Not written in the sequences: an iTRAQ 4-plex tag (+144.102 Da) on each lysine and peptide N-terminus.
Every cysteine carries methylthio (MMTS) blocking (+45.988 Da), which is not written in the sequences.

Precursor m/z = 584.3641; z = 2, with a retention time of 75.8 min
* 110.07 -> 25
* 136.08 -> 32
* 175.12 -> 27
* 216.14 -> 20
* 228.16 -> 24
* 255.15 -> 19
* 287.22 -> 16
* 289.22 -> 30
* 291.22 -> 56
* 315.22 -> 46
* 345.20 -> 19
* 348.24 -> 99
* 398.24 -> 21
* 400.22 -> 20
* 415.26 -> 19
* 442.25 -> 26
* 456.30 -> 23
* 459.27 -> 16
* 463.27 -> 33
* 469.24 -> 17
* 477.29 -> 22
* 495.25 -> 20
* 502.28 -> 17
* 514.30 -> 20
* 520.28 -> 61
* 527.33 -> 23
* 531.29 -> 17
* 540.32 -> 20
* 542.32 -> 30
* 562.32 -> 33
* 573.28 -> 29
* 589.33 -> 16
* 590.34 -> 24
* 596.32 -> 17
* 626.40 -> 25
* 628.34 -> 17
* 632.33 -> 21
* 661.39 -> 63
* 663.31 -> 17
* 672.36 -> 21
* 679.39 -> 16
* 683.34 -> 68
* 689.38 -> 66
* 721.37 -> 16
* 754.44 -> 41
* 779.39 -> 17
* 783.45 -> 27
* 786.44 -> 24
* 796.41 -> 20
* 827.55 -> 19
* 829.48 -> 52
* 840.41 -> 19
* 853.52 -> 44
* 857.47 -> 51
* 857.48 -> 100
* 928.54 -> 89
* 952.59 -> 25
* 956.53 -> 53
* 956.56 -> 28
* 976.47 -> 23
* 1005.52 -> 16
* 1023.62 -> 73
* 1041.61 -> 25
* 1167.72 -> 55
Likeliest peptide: AVVQVAALPR
Chance of being right: 90%
Calculated monoisotopic mass: 1166.7257 Da | Precursor mass error: -10.3 ppm | Explained intensity: 14% | Backbone bonds with an ion: 7 of 9 | Neutral mass: 1166.714 Da | Order taken from the database: A7-P9
Explained peaks:
y1: 175.12
y2-NH3: 255.15
a2: 287.22
b2: 315.22
y4: 456.30
y5: 527.33
y6: 626.40
y7: 754.44
y8: 853.52
y9: 952.59

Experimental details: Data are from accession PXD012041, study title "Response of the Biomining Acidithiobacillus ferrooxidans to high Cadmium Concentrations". The sample is from Acidithiobacillus ferrooxidans ATCC 53993. Digestion of the proteins employed trypsin. Instrument of acquisition: TripleTOF 5600.